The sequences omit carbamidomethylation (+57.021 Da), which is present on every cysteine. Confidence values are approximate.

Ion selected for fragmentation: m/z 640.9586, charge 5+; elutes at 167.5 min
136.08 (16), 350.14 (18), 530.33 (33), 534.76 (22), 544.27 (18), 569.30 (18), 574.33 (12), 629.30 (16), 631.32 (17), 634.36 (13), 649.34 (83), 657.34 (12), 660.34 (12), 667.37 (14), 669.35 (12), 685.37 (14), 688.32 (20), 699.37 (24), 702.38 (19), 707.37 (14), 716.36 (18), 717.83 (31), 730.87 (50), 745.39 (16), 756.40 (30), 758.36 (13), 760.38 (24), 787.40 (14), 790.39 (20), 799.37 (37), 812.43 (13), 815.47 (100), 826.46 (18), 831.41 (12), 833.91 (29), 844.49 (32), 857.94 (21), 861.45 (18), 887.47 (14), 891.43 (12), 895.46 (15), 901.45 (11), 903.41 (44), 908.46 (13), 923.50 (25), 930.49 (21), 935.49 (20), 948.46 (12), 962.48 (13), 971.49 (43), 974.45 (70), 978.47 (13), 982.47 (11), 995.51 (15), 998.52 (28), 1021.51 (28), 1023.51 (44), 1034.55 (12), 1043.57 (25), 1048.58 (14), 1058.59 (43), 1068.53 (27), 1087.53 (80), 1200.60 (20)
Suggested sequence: IAQEHKVELVVSKEELTTPPQNSILELR (90%)
Modifications: none
Chemical formula: C141H238N38O46
Precursor mass error: +3.5 ppm
Share of listed intensity explained: 12%
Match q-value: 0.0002
Species: Toxoplasma gondii
Order not fixed by the main ion series: I1-K6, V7-E8, V11-S12, K13-T17, T18-Q21, N22-I24, L25-R28
Matched peaks: 530.33 -> y4 | 574.33 -> b10 2+ | 634.36 -> y11 2+ | 667.37 -> b12 2+ | 685.37 -> y18 3+ | 707.37 -> b6 | 844.49 -> y7 | 861.45 -> y15-H2O 2+ | 935.49 -> b8 | 1048.58 -> b9

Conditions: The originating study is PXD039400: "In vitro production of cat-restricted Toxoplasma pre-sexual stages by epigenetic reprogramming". Organisms in this study: Homo sapiens and Toxoplasma gondii RH. Experimental condition: strain: RH AP2XII-1 mAID / AP2XI-2 mAID; material: infected human foreskin fibroblast cells; genotype: AP2XII-1 and AP2XI-2 conditional double knockdown (auxin-inducible degron); treatment: indole-3-acetic acid (AP2 depletion); time: 48 h; medium: DMEM with 10% fetal bovine serum. The protease here was trypsin. The instrument used was Q Exactive HF.